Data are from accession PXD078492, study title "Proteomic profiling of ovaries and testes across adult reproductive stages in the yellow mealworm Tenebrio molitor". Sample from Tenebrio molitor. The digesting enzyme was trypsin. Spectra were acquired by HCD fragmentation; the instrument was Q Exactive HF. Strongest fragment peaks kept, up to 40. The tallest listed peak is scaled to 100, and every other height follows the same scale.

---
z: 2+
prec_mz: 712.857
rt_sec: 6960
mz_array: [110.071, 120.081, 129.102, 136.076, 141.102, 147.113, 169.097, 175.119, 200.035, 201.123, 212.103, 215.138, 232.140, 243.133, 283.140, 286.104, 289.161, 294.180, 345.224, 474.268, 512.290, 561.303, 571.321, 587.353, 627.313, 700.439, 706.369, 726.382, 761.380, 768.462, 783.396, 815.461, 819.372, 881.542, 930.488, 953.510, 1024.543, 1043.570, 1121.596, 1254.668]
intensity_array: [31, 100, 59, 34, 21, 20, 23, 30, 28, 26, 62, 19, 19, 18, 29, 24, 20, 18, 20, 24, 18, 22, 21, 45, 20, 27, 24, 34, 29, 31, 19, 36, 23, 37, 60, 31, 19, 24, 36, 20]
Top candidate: DSTPANIVDAFFK
Conf.: high
Other contenders: none
Mods: none
Chemical formula: C65H97N15O21
Theoretical neutral mass: 1423.6983 Da
Bond coverage: 8 of 12
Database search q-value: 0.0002
Species: Tenebrio molitor
Peak labels: 147.11 (y1+); 294.18 (y2+); 512.29 (y4+); 627.31 (y5+); 726.38 (y6+); 953.51 (y8+); 1024.54 (y9+); 1121.60 (y10+); 561.30 (y10++); 129.10 (y1-H2O+); 286.10 (b3-H2O+); 283.14 (PAN internal); 120.08 (imm F)